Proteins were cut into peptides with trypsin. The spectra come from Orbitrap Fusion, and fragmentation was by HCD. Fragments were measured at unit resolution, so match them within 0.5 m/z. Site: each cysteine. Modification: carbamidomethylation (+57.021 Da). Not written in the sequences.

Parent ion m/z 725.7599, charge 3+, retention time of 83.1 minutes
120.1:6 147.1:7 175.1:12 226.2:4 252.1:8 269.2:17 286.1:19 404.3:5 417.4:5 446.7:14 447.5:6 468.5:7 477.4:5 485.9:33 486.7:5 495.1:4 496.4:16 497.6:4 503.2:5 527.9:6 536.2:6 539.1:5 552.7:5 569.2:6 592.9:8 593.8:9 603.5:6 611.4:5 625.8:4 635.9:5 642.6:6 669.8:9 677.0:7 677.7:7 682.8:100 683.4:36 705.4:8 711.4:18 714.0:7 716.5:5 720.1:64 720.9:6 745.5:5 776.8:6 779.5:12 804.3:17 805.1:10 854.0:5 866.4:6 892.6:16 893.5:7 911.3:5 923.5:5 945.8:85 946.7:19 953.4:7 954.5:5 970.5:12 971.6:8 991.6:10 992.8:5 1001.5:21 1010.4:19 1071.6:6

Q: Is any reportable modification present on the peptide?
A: The answer is no.

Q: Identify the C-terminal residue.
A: Arginine, R.

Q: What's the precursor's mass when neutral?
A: 2174.258 Da, which is the difference m/z − 1.00728 multiplied by 3.

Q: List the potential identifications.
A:
#1 ERPSVPLLVLTPQLETARR, very strong

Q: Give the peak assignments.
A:
175.1,y1
252.1,y4^2
269.2,b2-17
286.1,b2
446.7,b8^2
485.9,y8^2
496.4,b9^2
503.2,y4
592.9,y10^2
603.5,b11^2
682.8,y18^3
720.1,parent-18^3
745.5,y6
779.5,b7
804.3,y14^2
892.6,b8
893.5,b8 M+1
945.8,y17^2
970.5,y8
971.6,y8 M+1
991.6,b9
992.8,b9 M+1
1001.5,b18^2
1071.6,y9